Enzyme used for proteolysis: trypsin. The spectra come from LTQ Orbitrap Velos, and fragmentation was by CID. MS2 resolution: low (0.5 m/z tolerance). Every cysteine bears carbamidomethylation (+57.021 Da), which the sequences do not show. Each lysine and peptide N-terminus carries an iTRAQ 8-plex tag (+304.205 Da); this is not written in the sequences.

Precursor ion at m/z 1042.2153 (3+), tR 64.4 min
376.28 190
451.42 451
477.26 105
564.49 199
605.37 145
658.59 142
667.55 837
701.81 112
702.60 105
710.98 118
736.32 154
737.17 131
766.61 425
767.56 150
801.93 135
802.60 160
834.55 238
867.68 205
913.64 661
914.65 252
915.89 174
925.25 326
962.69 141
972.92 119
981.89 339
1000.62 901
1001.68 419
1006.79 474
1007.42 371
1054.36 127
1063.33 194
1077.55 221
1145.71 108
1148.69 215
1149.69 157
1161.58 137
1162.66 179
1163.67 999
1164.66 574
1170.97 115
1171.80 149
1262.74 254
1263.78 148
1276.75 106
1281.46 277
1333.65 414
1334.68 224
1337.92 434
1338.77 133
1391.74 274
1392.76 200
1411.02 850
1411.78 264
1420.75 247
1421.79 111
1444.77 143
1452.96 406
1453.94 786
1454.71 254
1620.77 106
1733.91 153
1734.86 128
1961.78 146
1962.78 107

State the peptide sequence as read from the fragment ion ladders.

The neutral mass calculated from the precursor m/z 1042.2153 and charge 3+ is 3123.624 Da.

y-ion ladder, read starting at the C-terminus, from H2O plus a proton (19.018):
y1 451.42: +432.40 = K(+304.21)
y2 564.49: +113.07 = L/I
y ion 766.61: +202.12 = a gap consistent with A + M, or D + S, or T + T
y ion 913.64: +147.03 = F
y ion 1000.62: +86.98 = S
y ion 1163.67: +163.05 = Y
y ion 1276.75: +113.08 = L/I
y ion 1391.74: +114.99 = D
Interval from the last y ion to the full peptide (MH+): 1732.89 = a gap (residues unknown)

The b ladder begins at 1.007 (a proton) and is read from the N-terminus:
b1 376.28: +375.27 = A with the terminal +304.21
b2 477.26: +100.98 = T
b ion 605.37: +128.11 = a gap consistent with Q, or A + G
b ion 834.55: +229.18 = a gap consistent with D + N, or Q + T
b ion 962.69: +128.14 = Q
b ion 1077.55: +114.86 = D
b ion 1148.69: +71.14 = A
b ion 1262.74: +114.05 = N
b ion 1333.65: +70.91 = A
b ion 1420.75: +87.10 = S
b ion 1620.77: +200.02 = a gap consistent with A + E, or L/I + S, or T + V
b ion 1733.91: +113.14 = L/I

These singly charged ions give only part of the sequence: AT(128.11 Da)(229.18 Da)QDANAS(200.02 Da)LDLYSF(202.12 Da)LK. Leu and Ile weigh the same, so both are written L.

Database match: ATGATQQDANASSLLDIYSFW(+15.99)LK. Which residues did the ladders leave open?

128.11 = GA (calculated 128.059)
229.18 = TQ (calculated 229.106)
200.02 = SL (calculated 200.116)
202.12 = W(+15.99) (calculated 202.074)
Peptide mass: 3123.634 Da (calculated).

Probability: 0.90
Peak assignments: {"376.28": "b1", "451.42": "y1", "477.26": "b2", "564.49": "y2", "605.37": "b4", "658.59": "b11-H2O++", "667.55": "b11++", "710.98": "b12++", "766.61": "y3", "767.56": "y3 isotope", "801.93": "b14-H2O++", "834.55": "b6", "867.68": "b15++", "913.64": "y4", "914.65": "y4 isotope", "925.25": "b16++", "962.69": "b7", "981.89": "b17++", "1000.62": "y5", "1001.68": "y5 isotope", "1054.36": "b18-H2O++", "1063.33": "b18++", "1077.55": "b8", "1145.71": "y6-H2O", "1148.69": "b9", "1149.69": "b9 isotope", "1163.67": "y6", "1164.66": "y6 isotope", "1262.74": "b10", "1263.78": "b10 isotope", "1276.75": "y7", "1281.46": "b21++", "1333.65": "b11", "1334.68": "b11 isotope", "1337.92": "b22++", "1391.74": "y8", "1392.76": "y8 isotope", "1420.75": "b12", "1421.79": "b12 isotope", "1620.77": "b14", "1733.91": "b15", "1734.86": "b15 isotope"}